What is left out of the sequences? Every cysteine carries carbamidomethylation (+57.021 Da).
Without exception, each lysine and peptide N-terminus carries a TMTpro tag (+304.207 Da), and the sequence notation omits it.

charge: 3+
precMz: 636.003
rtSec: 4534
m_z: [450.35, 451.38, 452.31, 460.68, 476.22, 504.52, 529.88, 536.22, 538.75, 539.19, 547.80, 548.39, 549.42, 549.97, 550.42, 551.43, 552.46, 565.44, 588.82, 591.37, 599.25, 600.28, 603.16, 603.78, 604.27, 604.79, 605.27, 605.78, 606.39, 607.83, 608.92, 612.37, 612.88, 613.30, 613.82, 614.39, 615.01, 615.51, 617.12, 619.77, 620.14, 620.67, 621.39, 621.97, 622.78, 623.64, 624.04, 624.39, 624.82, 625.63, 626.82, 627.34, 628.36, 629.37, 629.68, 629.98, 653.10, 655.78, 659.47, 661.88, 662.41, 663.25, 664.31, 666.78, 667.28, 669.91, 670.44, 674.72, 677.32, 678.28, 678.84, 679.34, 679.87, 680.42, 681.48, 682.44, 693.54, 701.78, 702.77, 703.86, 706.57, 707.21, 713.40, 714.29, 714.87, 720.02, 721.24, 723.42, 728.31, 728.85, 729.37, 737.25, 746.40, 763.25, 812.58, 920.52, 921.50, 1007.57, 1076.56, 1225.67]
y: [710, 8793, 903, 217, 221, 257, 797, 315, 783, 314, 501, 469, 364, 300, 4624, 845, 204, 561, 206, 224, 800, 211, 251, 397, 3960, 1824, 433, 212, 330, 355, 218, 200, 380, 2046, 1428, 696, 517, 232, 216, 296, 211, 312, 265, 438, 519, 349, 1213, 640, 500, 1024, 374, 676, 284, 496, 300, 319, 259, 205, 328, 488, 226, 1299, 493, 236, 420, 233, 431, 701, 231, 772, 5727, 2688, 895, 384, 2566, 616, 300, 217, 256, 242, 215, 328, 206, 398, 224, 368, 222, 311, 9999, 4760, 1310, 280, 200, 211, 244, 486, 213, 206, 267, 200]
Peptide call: EDGNSISSMMVK
Probability correct: 99%
Modifications: only the fixed ones; Chemical formula: C67[13C]14H138N16[15N]4O27S2; Bond coverage: 6 of 11; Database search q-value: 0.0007; Protein match: Solute carrier family 15 member 2 (SLC15A2, Q6WFZ7); Position in protein: 493-504
Peak identities: y1 (451.38), y1 13C (452.31), y2 (550.42), y2 13C (551.43), b9-H2O 2+ (604.27), b9 2+ (613.30), b10 2+ (678.84), y3 (681.48), y3 13C (682.44), b11 2+ (728.31), y4 (812.58), b6 (920.52), b6 13C (921.50), b7 (1007.57), b9 (1225.67)

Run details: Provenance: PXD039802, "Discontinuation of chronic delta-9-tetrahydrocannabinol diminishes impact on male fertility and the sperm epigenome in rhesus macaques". Sampled organism(s): Macaca mulatta. Conditions of this sample: run type: fraction series; material: seminal fluid; mixed conditions: pre-THC, moderate THC, heavy THC and post-discontinuation samples plus pooled reference. The sample was digested using trypsin. These spectra were measured on Orbitrap Fusion. Low-resolution MS/MS; allow 0.5 m/z on fragment masses.